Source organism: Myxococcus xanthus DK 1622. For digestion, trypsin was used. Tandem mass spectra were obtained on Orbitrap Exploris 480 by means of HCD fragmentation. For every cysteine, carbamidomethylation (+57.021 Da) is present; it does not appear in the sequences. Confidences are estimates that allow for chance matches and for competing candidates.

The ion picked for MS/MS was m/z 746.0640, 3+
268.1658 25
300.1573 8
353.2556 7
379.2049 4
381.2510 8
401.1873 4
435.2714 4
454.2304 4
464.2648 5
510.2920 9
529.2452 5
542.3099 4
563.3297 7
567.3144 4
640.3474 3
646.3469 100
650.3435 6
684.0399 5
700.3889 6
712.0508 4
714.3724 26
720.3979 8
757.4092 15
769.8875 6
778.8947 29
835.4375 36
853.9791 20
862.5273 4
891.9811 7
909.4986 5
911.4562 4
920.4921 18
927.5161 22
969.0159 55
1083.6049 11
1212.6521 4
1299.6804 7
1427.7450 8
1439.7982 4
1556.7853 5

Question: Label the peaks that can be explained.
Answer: 435.27 (y3), 563.33 (y4), 700.39 (y5), 757.41 (y6), 379.20 (y6^2), 927.52 (y8), 464.26 (y8^2), 1083.60 (y10), 542.31 (y10^2), 1212.65 (y11), 1299.68 (y12), 650.34 (y12^2), 1427.75 (y14), 714.37 (y14^2), 1556.79 (y15), 778.89 (y15^2), 835.44 (y16^2), 891.98 (y17^2), 920.49 (y18^2), 969.02 (y19^2), 646.35 (y19^3), 684.04 (y20^3), 300.16 (b3), 454.23 (b5), 567.31 (b6), 769.89 (y15-H2O^2), 268.17 (int IPG), 381.25 (int IPGI), 510.29 (int PGIIE)

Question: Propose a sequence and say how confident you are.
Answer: ADIPGIIEGASEGVGLGHQFLR
Assignment confidence: 99%